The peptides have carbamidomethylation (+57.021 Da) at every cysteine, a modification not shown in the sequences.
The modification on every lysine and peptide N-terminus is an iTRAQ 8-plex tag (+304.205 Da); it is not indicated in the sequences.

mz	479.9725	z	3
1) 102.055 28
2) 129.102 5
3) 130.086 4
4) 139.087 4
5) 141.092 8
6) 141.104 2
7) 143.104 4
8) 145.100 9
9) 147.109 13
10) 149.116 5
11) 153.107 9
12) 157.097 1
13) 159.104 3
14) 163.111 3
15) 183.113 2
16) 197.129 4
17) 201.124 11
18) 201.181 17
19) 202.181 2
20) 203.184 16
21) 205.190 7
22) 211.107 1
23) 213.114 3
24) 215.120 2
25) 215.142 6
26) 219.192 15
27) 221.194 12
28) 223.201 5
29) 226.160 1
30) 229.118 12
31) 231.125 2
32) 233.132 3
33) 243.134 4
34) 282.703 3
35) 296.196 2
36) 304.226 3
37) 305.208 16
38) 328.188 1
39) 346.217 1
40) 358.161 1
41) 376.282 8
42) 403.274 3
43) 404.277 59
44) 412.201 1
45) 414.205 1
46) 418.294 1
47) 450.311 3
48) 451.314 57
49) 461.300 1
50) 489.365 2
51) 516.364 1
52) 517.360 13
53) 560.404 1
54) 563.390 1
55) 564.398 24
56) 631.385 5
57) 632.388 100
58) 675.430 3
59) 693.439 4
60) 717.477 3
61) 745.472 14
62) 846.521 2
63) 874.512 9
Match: VLDLELK, confident
PTMs: only the fixed ones
Chemical formula: C52[13C]14H116N14[15N]2O18
Precursor mass error: -7.4 ppm
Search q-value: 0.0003
Measured neutral mass: 1436.896 Da
Residues whose order the peaks leave open: none
Annotation: b3 at 632.39, b1 at 404.28, y1 at 451.31, imm(E) at 102.06, y2 at 564.40, whole tag at 305.21, b4 at 745.47, b2 at 517.36, int(LD) at 229.12, int(LD-CO) at 201.12, b5 at 874.51, a1 at 376.28, y3 at 693.44, int(LE) at 243.13, y3-H2O at 675.43, a4 at 717.48, y2++ at 282.70, a2 at 489.37, a5 at 846.52, y1++ at 226.16

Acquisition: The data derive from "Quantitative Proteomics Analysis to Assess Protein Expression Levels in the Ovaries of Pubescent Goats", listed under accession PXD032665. Derived from Capra hircus. The peptides come from proteins digested with trypsin. Recorded on Q Exactive HF.